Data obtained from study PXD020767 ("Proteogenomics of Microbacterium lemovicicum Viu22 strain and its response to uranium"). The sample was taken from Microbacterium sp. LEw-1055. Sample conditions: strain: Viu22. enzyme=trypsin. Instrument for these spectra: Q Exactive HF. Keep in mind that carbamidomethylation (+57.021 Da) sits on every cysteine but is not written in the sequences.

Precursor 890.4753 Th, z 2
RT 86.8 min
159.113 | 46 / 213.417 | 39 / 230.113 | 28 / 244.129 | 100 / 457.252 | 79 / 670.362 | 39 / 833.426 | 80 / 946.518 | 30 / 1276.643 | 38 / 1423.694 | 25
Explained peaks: 457.252 [y4] | 670.362 [y7] | 833.426 [y8] | 946.518 [y9] | 244.129 [b3] | 159.113 [a2] | 230.113 [internal TQ]
Ranking:
#1 SVGLFTTQIYGGVPQGR 90%
Modifications: none; Monoisotopic mass: 1778.9315 Da; Share of listed intensity explained: 80%; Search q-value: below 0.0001; Precursor neutral mass: 1778.936 Da